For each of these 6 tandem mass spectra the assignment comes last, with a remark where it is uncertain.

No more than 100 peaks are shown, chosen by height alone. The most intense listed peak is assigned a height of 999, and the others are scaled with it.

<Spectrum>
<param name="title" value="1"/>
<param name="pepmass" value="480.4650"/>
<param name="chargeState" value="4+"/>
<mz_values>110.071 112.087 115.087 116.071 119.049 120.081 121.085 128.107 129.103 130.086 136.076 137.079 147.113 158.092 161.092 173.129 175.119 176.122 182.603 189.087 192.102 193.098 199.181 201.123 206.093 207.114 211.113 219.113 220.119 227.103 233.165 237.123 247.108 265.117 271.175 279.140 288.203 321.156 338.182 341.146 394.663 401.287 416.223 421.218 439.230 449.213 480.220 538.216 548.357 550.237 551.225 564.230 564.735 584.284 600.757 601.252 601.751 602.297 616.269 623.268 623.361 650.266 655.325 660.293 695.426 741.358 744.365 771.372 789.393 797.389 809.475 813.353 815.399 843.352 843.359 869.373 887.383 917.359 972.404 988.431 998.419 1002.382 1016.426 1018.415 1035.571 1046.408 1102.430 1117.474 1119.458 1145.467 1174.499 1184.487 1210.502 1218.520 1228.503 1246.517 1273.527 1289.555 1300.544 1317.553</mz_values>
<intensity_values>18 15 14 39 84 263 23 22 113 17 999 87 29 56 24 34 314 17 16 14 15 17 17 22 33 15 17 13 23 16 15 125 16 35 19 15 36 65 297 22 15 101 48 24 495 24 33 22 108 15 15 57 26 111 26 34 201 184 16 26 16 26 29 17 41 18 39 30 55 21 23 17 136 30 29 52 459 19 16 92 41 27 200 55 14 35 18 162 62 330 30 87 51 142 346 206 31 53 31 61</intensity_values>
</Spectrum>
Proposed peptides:
- VTYSGLLDEETAYTYR, carrying a calcium ion in place of two protons (+37.947 Da) at an undetermined site (90%)
Matched peaks:
* 112.087 = imm(R-NH3)
* 136.076 = imm(Y)
* 137.079 = imm(Y) M+1
* 158.092 = y1-NH3+
* 173.129 = a2+
* 175.119 = y1+
* 176.122 = y1+ M+1
* 201.123 = b2+
* 211.113 = y3-H2O++
* 220.119 = y3++
* 237.123 = internal-TY-CO
* 247.108 = internal-TY-H2O
* 265.117 = internal-TY
* 321.156 = y2-NH3+
* 338.182 = y2+
* 421.218 = y3-H2O+
* 439.230 = y3+
* 584.284 = y4-H2O+
* 602.297 = y4+
* 655.325 = y5-H2O+
* 869.373 = b8-H2O+
* 887.383 = b8+
* 988.431 = a9+
* 998.419 = b9-H2O+
* 1016.426 = b9+
* 1117.474 = a10+
* 1145.467 = b10+
* 1218.520 = a11+
* 1228.503 = b11-H2O+
* 1246.517 = b11+
* 1289.555 = a12+
* 1317.553 = b12+

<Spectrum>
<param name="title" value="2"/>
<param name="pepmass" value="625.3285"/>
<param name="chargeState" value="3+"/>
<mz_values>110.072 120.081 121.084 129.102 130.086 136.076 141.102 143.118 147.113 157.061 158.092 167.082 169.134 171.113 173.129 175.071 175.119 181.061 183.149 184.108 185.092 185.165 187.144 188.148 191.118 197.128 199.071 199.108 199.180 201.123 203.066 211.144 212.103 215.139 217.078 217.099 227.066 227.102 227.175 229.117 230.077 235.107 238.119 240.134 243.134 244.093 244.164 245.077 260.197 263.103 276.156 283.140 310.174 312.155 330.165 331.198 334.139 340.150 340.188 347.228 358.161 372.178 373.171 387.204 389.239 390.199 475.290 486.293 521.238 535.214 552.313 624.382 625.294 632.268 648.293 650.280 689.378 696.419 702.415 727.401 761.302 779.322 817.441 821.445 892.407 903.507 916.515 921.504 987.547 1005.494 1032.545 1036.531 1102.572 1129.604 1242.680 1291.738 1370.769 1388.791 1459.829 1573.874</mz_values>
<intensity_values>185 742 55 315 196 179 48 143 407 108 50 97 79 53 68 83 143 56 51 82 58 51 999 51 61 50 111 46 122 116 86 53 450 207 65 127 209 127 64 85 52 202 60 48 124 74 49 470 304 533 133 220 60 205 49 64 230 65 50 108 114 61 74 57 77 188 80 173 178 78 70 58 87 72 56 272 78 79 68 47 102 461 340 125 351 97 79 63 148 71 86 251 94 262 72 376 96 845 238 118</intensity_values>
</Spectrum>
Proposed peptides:
- SDPN(deam)APPNDRIPLPELK (75%)
- SDPNAPPNDRIPLPELK picked at isotope +1 (15%)
A deamidated peptide is hard to tell from a heavier isotope of the unmodified one.
Matched peaks, taking the likeliest candidate:
* 129.102 = y1-H2O+
* 130.086 = y1-NH3+
* 147.113 = y1+
* 175.071 = a2+
* 203.066 = b2+
* 260.197 = y2+
* 389.239 = y3+
* 486.293 = y4+
* 1291.738 = y11+
* 1370.769 = y12-H2O+
* 1388.791 = y12+
* 1459.829 = y13+

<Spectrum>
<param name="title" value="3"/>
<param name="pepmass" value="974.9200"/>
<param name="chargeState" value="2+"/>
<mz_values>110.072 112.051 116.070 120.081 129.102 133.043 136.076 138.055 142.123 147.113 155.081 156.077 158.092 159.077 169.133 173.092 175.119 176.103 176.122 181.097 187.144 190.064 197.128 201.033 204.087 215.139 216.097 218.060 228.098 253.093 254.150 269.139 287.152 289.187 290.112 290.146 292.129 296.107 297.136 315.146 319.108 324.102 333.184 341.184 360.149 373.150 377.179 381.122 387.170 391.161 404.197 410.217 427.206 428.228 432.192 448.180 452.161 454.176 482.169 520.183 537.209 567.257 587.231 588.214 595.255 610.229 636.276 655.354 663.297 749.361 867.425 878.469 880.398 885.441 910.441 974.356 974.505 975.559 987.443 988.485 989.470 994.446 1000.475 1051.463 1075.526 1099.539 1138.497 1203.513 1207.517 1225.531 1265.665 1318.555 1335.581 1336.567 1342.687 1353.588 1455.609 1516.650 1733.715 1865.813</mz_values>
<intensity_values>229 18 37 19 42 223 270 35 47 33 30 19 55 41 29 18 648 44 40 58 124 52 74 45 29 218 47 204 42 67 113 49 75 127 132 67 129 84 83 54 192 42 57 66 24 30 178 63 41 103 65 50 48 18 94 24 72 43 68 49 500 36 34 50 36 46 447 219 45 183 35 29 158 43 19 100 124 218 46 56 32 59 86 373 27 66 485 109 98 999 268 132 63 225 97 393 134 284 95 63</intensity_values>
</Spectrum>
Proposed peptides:
- ITGC(cam)YQSSGNMIVC(cam)SDR picked at isotope +1 (99%)
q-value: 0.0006
Matched peaks:
* 133.043 = imm(C(cam))
* 136.076 = imm(Y)
* 158.092 = y1-NH3+
* 159.077 = internal-TG
* 175.119 = y1+
* 176.122 = y1+ M+1
* 187.144 = a2+
* 190.064 = internal-GC(cam)-CO
* 197.128 = b2-H2O+
* 215.139 = b2+
* 216.097 = internal-QS
* 218.060 = internal-GC(cam)
* 254.150 = b3-H2O+
* 290.146 = y2+
* 292.129 = internal-YQ
* 296.107 = internal-C(cam)Y-CO
* 319.108 = internal-TGC(cam)
* 324.102 = internal-C(cam)Y
* 360.149 = y3-NH3+
* 377.179 = y3+
* 381.122 = internal-GC(cam)Y
* 404.197 = a4+
* 432.192 = b4+
* 452.161 = internal-C(cam)YQ
* 482.169 = internal-TGC(cam)Y
* 520.183 = y4-NH3+
* 537.209 = y4+
* 567.257 = a5+
* 595.255 = b5+
* 636.276 = y5+
* 749.361 = y6+
* 880.398 = y7+
* 994.446 = y8+
* 1051.463 = y9+
* 1138.497 = y10+
* 1207.517 = y11-H2O+
* 1225.531 = y11+
* 1335.581 = y12-H2O+
* 1336.567 = y12-NH3+
* 1353.588 = y12+
* 1516.650 = y13+
* 1733.715 = y15+

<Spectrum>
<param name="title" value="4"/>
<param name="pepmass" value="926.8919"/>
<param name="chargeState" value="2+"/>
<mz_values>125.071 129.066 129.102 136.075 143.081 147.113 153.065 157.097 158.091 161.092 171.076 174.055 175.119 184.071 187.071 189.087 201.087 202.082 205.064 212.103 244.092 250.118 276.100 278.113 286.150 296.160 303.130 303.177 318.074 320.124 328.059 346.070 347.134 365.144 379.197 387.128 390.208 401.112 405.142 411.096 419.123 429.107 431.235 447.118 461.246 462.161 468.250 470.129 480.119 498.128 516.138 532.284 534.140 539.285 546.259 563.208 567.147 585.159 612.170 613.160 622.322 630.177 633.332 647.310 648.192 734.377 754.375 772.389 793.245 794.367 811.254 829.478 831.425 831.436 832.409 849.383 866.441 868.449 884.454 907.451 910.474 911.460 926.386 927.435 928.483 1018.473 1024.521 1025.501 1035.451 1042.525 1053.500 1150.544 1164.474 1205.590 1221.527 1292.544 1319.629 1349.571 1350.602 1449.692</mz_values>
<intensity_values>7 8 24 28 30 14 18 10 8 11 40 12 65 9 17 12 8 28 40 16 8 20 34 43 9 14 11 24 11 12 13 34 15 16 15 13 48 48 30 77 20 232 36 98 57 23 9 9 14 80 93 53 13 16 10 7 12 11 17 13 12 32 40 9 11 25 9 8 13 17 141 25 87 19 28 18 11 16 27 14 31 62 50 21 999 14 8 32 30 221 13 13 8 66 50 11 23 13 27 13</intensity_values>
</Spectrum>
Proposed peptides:
- C(pyrocam)DSTSNYNPPTTAASQR (70%)
Matched peaks:
* 136.075 = imm(Y)
* 143.081 = internal-AA
* 158.091 = y1-NH3+
* 161.092 = internal-ST-CO
* 171.076 = internal-ST-H2O
* 175.119 = y1+
* 184.071 = internal-SN-H2O
* 189.087 = internal-ST
* 202.082 = internal-SN
* 212.103 = internal-NP
* 250.118 = internal-NY-CO
* 278.113 = internal-NY
* 286.150 = y2-NH3+
* 296.160 = internal-PPT
* 303.130 = internal-TSN
* 303.177 = y2+
* 318.074 = a3+
* 328.059 = b3-H2O+
* 346.070 = b3+
* 347.134 = internal-SNY-H2O
* 365.144 = internal-SNY
* 390.208 = y3+
* 419.123 = a4+
* 429.107 = b4-H2O+
* 447.118 = b4+
* 461.246 = y4+
* 516.138 = b5-H2O+
* 532.284 = y5+
* 539.285 = internal-PPTTAA
* 630.177 = b6-H2O+
* 633.332 = y6+
* 648.192 = b6+
* 734.377 = y7+
* 793.245 = b7-H2O+
* 811.254 = b7+
* 831.436 = y8+
* 910.474 = y9-H2O+
* 911.460 = y9-NH3+
* 1024.521 = y10-H2O+
* 1025.501 = y10-NH3+
* 1042.525 = y10+
* 1205.590 = y11+
* 1319.629 = y12+

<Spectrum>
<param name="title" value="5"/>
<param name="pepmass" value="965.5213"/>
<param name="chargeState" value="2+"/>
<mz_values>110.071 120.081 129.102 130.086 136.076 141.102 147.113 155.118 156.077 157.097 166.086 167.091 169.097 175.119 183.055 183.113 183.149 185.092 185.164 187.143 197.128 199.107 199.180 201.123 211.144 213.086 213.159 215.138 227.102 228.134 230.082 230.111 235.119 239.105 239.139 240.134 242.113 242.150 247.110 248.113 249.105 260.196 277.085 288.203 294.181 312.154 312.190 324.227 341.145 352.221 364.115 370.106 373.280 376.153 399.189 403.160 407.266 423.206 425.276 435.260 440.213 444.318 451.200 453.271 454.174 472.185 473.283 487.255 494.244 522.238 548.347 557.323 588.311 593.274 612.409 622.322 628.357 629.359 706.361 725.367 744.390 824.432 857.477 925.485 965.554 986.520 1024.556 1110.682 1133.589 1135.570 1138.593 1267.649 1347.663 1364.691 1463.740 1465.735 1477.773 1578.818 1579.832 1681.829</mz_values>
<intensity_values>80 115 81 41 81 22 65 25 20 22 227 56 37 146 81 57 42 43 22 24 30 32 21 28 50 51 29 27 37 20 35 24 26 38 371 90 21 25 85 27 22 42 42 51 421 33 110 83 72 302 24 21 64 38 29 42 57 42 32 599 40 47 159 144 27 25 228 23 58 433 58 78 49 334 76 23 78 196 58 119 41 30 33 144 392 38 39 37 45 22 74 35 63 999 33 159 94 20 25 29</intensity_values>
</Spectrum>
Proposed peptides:
- (fo)-LPLTLPENVTVHDALNR (85%)
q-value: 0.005
Matched peaks:
* 110.071 = imm(H)
* 175.119 = y1+
* 183.113 = internal-VT-H2O
* 187.143 = internal-LT-CO
* 197.128 = internal-LT-H2O
* 199.107 = internal-PE-CO
* 201.123 = internal-VT
* 211.144 = a2+
* 215.138 = internal-LT
* 227.102 = internal-PE
* 228.134 = internal-LN
* 239.139 = b2+
* 294.181 = internal-PLT-H2O
* 312.190 = internal-PLT
* 324.227 = a3+
* 341.145 = internal-PEN
* 352.221 = b3+
* 425.276 = a4+
* 435.260 = b4-H2O+
* 440.213 = internal-PENV
* 453.271 = b4+
* 473.283 = y4+
* 548.347 = b5-H2O+
* 588.311 = y5+
* 725.367 = y6+
* 824.432 = y7+
* 925.485 = y8+
* 1024.556 = y9+
* 1138.593 = y10+
* 1267.649 = y11+
* 1347.663 = y12-NH3+
* 1364.691 = y12+
* 1477.773 = y13+
* 1578.818 = y14+
* 1579.832 = y14+ M+1

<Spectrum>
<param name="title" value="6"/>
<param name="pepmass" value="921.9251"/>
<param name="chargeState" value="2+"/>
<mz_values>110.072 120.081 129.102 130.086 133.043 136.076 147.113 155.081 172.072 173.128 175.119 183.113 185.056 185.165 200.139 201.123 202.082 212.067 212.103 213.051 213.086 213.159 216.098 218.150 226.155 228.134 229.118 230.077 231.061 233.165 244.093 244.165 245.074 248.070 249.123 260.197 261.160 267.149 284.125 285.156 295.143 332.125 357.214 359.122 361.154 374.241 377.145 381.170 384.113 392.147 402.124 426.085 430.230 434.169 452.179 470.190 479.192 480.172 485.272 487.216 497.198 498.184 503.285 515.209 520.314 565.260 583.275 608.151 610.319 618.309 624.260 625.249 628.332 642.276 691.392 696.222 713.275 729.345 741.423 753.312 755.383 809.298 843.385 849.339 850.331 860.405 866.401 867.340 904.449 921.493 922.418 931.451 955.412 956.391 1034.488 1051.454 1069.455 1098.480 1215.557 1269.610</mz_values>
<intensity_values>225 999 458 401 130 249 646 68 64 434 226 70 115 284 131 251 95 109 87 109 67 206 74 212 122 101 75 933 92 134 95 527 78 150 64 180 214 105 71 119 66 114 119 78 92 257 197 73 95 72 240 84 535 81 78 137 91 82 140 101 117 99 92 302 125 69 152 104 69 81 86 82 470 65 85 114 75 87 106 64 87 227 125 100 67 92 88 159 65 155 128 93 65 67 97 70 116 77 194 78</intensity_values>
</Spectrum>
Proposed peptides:
- DDGNLIFIANQDENIK, carrying an aluminium ion in place of three protons (+23.958 Da) at an undetermined site (90%)
Matched peaks:
* 120.081 = imm(F)
* 129.102 = y1-H2O+
* 130.086 = y1-NH3+
* 147.113 = y1+
* 213.051 = b2-H2O+
* 231.061 = b2+
* 260.197 = y2+
* 285.156 = internal-GNL
* 357.214 = y3-NH3+
* 374.241 = y3+
* 384.113 = b4-H2O+
* 402.124 = b4+
* 485.272 = y4-H2O+
* 487.216 = a5+
* 497.198 = b5-H2O+
* 498.184 = b5-NH3+
* 503.285 = y4+
* 515.209 = b5+
* 624.260 = y5-H2O+
* 625.249 = y5-NH3+
* 642.276 = y5+
* 753.312 = y6-NH3+
* 867.340 = y7-NH3+
* 955.412 = y8+
* 1051.454 = y9-NH3+
* 1215.557 = y10+

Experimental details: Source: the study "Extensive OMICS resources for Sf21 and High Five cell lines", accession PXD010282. The study's record names Spodoptera frugiperda and Trichoplusia ni. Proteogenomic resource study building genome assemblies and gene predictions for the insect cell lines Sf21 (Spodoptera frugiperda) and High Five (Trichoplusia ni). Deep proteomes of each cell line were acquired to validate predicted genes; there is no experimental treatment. Peptides were generated by digestion with trypsin. The peak lists were processed by MaxQuant, which moves fragments of known charge to their 1+ m/z.